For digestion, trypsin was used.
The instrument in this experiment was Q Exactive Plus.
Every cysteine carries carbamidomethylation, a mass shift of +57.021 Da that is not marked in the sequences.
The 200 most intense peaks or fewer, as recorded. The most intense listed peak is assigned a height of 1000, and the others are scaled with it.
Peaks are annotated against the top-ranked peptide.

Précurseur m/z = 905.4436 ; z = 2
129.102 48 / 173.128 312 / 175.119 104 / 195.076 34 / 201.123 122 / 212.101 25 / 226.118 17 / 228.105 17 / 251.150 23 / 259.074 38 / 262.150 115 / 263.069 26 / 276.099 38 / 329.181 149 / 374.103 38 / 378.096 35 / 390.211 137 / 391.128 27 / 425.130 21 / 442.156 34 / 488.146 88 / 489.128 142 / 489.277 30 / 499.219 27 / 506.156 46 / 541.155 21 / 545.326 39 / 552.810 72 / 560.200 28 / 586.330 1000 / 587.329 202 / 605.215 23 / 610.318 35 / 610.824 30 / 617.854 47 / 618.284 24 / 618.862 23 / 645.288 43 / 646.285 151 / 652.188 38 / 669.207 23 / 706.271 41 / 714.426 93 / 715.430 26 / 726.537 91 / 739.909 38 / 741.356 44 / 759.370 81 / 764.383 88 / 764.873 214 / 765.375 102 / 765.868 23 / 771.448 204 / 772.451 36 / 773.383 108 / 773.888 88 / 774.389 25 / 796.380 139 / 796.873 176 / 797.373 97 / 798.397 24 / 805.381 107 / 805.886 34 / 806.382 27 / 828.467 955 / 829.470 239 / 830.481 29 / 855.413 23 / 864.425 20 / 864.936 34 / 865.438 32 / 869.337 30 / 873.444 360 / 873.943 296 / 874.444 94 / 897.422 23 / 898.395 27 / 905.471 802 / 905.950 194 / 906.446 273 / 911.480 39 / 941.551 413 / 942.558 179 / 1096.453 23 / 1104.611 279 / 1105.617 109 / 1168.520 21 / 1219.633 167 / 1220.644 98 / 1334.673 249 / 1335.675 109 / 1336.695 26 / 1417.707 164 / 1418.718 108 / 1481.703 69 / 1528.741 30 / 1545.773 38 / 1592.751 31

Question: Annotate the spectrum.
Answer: 586.330 = y5; 828.467 = y8; 941.551 = y9; 873.444 = parent-CH4SO^2+; 173.128 = a2; 873.943 = parent-CH4SO^2+ 13C; 1104.611 = y10; 1334.673 = y12; 829.470 = y8 13C; 771.448 = y7; 587.329 = y5 13C; 942.558 = y9 13C; 796.873 = y14-NH3^2+; 1219.633 = y11; 1417.707 = y13-CH4SO; 329.181 = b3; 796.380 = y14-H2O^2+; 390.211 = y3; 201.123 = b2; 262.150 = y2; 1105.617 = y10 13C; 1335.675 = y12 13C; 773.383 = y14-CH4SO^2+; 1418.718 = y13-CH4SO 13C; 805.381 = y14^2+; 175.119 = y1; 1220.644 = y11 13C; 797.373 = y14-NH3^2+ 13C; 874.444 = parent-CH4SO^2+ 13C2; 714.426 = y6; 773.888 = y14-CH4SO^2+ 13C; 552.810 = y10^2+; 1481.703 = y13; 506.156 = internal QM(ox)DD; 741.356 = y13^2+; 706.271 = b6; 276.099 = internal QM(ox); 772.451 = y7 13C; 378.096 = internal M(ox)DD; 610.318 = y11^2+; 805.886 = y14^2+ 13C; 1592.751 = y14-NH3; 869.337 = b7; 610.824 = y11^2+ 13C; 489.277 = y4; 830.481 = y8 13C2; 391.128 = internal QM(ox)D; 806.382 = y14^2+ 13C2; 263.069 = internal M(ox)D; 715.430 = y6 13C; 774.389 = y14-CH4SO^2+ 13C2; 1096.453 = b10

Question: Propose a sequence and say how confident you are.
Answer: TVQM(ox)DDYLGGKPVQSR - almost certain, 99%

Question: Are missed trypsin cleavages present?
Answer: No, none.

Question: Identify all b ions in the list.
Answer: b2, b3, b6, b7 and b10.